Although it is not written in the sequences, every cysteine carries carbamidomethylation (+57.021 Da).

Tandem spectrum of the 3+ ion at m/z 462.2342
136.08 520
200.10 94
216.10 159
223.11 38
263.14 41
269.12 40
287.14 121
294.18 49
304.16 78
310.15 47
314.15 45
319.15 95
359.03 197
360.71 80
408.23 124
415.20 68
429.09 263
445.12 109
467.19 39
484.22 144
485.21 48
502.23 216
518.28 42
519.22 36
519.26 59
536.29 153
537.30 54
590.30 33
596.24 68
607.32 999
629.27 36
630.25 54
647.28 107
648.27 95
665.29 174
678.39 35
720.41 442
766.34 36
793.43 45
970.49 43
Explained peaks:
294.18 → y2 +FK
408.23 → y3 +N
536.29 → y4 +Q
607.32 → y5 +A
304.16 → y5++
720.41 → y6 +I
360.71 → y6++
970.49 → y8 +SY
216.10 → b2 +SQ
287.14 → b3 +A
415.20 → b4 +Q
502.23 → b5 +S
665.29 → b6 +Y
518.28 → y4-H2O
590.30 → y5-NH3
269.12 → b3-H2O
484.22 → b5-H2O
647.28 → b6-H2O
200.10 → internal QA
314.15 → internal AQN
136.08 → imm Y
Ranked matches:
#1 SQAQSYIAQNFK, 0.99
Modifications: none
Molecular formula: C61H93N17O20
Calculated monoisotopic mass: 1383.6783 Da
Protein: Kelch repeat and BTB domain-containing protein 6 (KBTBD6, Q86V97)
Location: 190-201
Taxon: Homo sapiens
Measured neutral mass: 1383.681 Da
Stretches of unproven order: S1-Q2, F11-K12

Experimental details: The biological material was derived from Homo sapiens. The digestion used trypsin. The technique used to fragment the peptides was HCD.